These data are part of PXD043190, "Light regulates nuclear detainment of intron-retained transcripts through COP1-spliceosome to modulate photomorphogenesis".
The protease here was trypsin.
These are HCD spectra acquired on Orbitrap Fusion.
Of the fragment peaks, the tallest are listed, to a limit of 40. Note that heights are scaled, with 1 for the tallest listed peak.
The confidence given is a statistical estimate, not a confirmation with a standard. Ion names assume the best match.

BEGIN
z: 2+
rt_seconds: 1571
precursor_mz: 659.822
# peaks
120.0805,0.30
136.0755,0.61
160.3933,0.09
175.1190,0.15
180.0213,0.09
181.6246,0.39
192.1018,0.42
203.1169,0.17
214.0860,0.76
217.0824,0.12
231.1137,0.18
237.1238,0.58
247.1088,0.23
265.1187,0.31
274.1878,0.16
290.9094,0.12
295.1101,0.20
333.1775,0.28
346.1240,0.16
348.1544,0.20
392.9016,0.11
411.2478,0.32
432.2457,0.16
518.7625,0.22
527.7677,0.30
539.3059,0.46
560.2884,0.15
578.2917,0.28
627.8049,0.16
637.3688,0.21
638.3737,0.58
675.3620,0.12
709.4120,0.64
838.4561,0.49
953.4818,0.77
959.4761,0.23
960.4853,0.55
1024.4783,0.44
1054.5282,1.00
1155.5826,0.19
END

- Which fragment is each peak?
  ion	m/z
y1+ +R	175.1190
y2+ +V	274.1878
y3+ +H	411.2478
y4+ +Q	539.3059
y5+ +V	638.3737
y6+ +A	709.4120
y7+ +E	838.4561
y8+ +D	953.4818
y9+ +T	1054.5282
y9++	527.7677
y10+ +T	1155.5826
y10++	578.2917
b2+ +YT	265.1187
y9-H2O++	518.7625
b2-H2O+	247.1088
b3-H2O+	348.1544
a2+	237.1238
internal TD	217.0824
internal TDE	346.1240
Y immonium	136.0755

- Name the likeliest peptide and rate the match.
  YTTDEAVQHVR
Estimated probability: 99%

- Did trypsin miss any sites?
  No site was missed.